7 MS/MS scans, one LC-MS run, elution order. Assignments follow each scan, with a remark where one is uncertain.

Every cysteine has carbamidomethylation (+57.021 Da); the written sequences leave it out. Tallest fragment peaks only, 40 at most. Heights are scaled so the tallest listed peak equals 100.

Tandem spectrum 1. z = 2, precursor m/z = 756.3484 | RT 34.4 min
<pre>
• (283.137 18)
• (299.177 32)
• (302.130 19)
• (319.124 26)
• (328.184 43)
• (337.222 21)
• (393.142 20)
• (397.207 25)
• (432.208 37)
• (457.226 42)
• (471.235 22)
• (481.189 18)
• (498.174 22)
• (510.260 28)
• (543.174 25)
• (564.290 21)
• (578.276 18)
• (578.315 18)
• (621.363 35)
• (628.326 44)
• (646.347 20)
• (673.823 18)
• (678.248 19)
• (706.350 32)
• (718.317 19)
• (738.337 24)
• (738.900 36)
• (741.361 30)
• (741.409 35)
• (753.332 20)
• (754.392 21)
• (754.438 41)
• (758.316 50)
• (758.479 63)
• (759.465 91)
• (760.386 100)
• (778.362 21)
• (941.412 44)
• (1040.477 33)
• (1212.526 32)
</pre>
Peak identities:
- y7, 941.412
- y8, 1040.477
- y10, 1212.526
- y6, 778.362
Top candidate: LWGDVYYHSDTR
How sure: fairly confident, 90%
Precursor neutral mass: 1510.682 Da

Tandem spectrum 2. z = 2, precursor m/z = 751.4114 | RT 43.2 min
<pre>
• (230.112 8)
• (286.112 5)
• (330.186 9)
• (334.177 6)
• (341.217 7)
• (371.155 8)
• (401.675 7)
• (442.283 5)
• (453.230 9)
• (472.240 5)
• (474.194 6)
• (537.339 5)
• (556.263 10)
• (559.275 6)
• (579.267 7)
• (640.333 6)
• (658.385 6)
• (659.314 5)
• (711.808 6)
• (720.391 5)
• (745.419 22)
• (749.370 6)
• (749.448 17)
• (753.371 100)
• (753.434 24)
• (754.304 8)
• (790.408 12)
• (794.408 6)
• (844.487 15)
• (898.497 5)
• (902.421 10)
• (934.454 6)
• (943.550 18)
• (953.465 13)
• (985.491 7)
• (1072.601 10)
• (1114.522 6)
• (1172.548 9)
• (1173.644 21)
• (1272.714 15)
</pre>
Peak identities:
- y6, 745.419
- y10, 1173.644
- y8, 943.550
- y7, 844.487
- y11, 1272.714
- y9, 1072.601
- b2, 230.112
- b6-H2O, 640.333
- y5, 658.385
- b5, 559.275
Top candidate: TQVTEVVSLEIQR
How sure: confident, 99%
Precursor neutral mass: 1500.808 Da

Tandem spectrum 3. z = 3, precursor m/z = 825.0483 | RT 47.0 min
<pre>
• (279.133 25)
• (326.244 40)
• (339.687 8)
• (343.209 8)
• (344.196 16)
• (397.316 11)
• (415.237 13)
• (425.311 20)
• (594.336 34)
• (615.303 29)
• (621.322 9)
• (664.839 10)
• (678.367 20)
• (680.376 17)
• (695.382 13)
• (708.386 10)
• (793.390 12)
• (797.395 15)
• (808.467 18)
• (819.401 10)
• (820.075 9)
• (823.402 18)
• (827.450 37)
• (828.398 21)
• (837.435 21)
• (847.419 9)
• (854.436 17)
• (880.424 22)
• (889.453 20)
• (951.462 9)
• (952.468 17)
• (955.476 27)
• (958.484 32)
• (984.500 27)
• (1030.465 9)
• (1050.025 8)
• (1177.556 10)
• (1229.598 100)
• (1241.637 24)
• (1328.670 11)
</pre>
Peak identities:
- y8, 984.500
- y7, 837.435
- y6, 708.386
Top candidate: FDEEKVDPANESQFEFDVVTK
How sure: tentative, 60%
Precursor neutral mass: 2472.123 Da

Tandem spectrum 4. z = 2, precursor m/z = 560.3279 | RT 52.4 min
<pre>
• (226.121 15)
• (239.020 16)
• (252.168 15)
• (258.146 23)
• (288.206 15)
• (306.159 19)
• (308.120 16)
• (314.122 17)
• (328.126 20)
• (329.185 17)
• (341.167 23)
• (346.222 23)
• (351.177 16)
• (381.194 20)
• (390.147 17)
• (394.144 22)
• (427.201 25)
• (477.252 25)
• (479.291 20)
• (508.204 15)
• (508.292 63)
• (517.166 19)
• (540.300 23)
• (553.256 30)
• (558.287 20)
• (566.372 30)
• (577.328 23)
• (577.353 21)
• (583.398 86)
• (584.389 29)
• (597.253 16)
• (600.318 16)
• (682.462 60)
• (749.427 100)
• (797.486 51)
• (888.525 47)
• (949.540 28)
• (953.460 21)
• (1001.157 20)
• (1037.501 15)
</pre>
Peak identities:
- y6, 749.427
- y4, 508.292
- y8, 949.540
- b3, 258.146
Top candidate: GISILQSFVR
How sure: tentative, 55%
Precursor neutral mass: 1118.641 Da

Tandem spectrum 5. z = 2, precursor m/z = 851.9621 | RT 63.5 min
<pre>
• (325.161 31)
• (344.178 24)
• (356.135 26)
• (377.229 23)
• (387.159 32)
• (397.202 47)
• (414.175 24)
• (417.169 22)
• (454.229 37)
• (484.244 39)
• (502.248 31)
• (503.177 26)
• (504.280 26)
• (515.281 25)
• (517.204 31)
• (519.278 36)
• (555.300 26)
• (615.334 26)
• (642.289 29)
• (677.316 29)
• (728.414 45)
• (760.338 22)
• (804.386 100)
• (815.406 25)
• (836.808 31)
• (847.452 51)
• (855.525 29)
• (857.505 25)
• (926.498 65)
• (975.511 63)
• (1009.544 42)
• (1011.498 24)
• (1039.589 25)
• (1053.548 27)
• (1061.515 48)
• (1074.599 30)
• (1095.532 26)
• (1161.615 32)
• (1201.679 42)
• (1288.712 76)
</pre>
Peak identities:
- y11, 1288.712
- y8, 975.511
- y7, 847.452
- b7, 728.414
- y10, 1201.679
- b5-H2O, 484.244
- b5, 502.248
- b6, 615.334
- y4, 504.280
Top candidate: ETAISLLQTELETVR
How sure: fairly confident, 90%
Precursor neutral mass: 1701.910 Da

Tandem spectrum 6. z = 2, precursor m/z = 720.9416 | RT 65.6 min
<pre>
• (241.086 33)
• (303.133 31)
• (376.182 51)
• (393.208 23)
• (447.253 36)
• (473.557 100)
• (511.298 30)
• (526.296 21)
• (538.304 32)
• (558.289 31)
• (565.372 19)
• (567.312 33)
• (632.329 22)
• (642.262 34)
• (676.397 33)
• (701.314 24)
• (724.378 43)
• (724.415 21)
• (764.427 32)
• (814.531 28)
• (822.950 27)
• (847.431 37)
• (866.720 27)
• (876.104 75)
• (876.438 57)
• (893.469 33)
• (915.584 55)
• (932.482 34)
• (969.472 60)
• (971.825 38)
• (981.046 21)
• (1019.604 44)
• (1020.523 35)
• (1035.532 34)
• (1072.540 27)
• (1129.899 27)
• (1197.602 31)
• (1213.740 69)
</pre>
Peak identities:
- y12, 1213.740
- y9, 915.584
- y8, 814.531
- b5, 526.296
Top candidate: VQANITSILAVLAK
How sure: tentative, 60%
Precursor neutral mass: 1439.869 Da

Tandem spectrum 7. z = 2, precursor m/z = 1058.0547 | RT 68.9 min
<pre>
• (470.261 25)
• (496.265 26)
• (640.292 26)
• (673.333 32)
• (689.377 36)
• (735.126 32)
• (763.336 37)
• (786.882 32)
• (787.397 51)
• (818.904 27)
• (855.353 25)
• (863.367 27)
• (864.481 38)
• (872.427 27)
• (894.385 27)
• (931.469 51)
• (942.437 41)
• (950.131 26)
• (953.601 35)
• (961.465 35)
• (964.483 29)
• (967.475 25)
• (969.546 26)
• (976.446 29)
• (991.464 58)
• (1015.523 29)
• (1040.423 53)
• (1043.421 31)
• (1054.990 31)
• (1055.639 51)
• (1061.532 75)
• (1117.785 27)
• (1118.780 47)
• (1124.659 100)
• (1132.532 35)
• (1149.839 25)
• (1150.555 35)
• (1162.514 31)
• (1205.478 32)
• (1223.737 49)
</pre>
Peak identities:
- y11, 1124.659
- b8, 991.464
- y12, 1223.737
- b6, 763.336
- y9, 953.601
- b10, 1162.514
Top candidate: WFEQATEVGNPDALLLALK
How sure: tentative, 45%
Precursor neutral mass: 2114.095 Da

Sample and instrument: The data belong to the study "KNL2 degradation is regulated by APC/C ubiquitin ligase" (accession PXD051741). Material from Arabidopsis thaliana was analysed. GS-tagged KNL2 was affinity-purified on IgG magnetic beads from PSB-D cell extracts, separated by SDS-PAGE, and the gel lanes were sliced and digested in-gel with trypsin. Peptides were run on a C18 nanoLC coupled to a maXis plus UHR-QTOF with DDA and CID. The sample: extract: IgG bead affinity purification, in-gel tryptic digest. Proteins were digested with trypsin. Spectra from maXis.